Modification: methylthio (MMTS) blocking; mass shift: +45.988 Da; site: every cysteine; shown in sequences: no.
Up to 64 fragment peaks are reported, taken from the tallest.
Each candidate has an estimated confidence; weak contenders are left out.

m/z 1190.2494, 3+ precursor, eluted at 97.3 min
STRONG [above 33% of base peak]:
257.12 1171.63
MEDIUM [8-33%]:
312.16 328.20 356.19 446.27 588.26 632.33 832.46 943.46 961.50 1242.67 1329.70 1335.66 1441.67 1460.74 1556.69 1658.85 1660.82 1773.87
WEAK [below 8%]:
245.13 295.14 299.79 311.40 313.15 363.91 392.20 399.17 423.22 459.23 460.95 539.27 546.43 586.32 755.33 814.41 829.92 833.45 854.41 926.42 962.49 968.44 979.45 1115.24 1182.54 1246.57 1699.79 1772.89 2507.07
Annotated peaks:
y4	446.27
y6	632.33
y8	832.46
y9	961.50
y11	1171.63
y11^2	586.32
y12	1242.67
y13	1329.70
y14	1460.74
y16	1658.85
y16^2	829.92
y17	1772.89
b3	257.12
b4	356.19
b8	814.41
b9	943.46
b9-17	926.42
a4	328.20
internal PF	245.13
internal FF	295.14
internal PVD	312.16
internal NPT	313.15
internal PFF	392.20
internal PVDF	459.23
internal PFFF	539.27
internal PVDFE	588.26
internal PFFFSE	755.33
Possible peptides:
1. AANVPVDFEPFFFSEVNPTMSAPLETVADSIAR: fairly high, 90%
Mods: none | Elemental formula: C162H242N38O51S | Calculated mass: 3567.7232 Da | Explained intensity: 76% | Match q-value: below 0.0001 | Species: Diaphorina citri | Measured neutral mass: 3567.726 Da | Residues the ladder does not order: A1-N3, P5-F8, P10-V16, P18-T19, P23-L24, T26-V27, A28-D29, S30-R33

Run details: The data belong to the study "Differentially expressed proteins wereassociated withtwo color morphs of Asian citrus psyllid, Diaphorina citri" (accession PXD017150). The sample was taken from Diaphorina citri. The digesting enzyme was trypsin. Spectrometer: Q Exactive.